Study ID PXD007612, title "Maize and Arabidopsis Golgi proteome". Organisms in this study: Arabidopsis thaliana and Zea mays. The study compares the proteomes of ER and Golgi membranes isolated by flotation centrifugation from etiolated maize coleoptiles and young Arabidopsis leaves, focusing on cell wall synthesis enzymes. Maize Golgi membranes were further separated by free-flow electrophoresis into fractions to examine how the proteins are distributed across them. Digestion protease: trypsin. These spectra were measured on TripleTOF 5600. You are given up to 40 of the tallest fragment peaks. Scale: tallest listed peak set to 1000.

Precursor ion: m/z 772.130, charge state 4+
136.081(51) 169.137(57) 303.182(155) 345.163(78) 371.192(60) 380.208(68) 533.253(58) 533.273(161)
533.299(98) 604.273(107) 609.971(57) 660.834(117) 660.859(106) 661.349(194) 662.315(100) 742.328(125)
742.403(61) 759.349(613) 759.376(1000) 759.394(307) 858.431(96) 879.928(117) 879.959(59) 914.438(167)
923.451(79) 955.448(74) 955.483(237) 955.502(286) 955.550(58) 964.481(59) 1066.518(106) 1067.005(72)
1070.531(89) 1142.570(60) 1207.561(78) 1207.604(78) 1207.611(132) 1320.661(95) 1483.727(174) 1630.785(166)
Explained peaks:
303.182	y2
533.273	y4
662.315	y5
759.376	y6
858.431	y7
955.483	y8
1070.531	y9
964.481	b8
1207.561	b10
604.273	b10^2+
1320.661	b11
660.834	b11^2+
1483.727	b12
1630.785	b13
879.928	b14^2+
923.451	b15^2+
742.328	y6-17
371.192	y6-18^2+
914.438	b15-18^2+
Proposed sequence: LALEHERDQDIYFQSVADPVPETEQR
Match confidence: firm, 99%
Chemical formula: C134H205N37O47
Share of listed intensity explained: 54%
Bonds covered: 14 of 25
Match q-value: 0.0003
Neutral mass: 3084.491 Da
Residues whose order the peaks leave open: L1-D8, Q9-D10, V16-A17, T23-E24, Q25-R26